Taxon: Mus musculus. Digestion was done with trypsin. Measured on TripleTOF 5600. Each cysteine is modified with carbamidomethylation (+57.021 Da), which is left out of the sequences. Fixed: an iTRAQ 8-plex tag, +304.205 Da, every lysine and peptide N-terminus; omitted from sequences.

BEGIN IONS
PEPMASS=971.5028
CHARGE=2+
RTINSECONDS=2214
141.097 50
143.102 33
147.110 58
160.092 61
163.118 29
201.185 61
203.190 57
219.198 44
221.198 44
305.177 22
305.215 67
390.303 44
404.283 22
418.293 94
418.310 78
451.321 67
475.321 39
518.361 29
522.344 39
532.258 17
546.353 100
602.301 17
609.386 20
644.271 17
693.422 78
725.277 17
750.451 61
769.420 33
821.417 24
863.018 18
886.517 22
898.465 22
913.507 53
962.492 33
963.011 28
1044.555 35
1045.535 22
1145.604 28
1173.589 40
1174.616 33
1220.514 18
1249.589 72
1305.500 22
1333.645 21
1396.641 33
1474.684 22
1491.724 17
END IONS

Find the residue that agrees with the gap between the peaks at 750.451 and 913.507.
The spacing of 163.056 matches tyrosine (Y), whose residue mass is 163.063.

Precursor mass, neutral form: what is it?
(m/z − 1.00728) × 2 = 1940.991 Da.

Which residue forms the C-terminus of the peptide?
That is lysine (K).

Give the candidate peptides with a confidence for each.
IGAFGYMECSAK, 99%

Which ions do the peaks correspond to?
305.215,intact tag
390.303,a1
418.293,b1
451.321,y1
475.321,b2
518.361,a3
546.353,b3
609.386,y3
693.422,b4
750.451,b5
769.420,y4
898.465,y5
913.507,b6
962.492,p-H2O++
963.011,p-NH3++
1044.555,b7
1145.604,a8
1173.589,b8
1249.589,y8
1333.645,b9
1396.641,y9

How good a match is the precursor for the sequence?
Against the calculated m/z of 971.5048, the error is -2.0 ppm.

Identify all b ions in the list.
b1, b2, b3, b4, b5, b6, b7, b8 and b9.

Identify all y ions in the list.
y1, y3, y4, y5, y8 and y9.

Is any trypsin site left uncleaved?
It has none.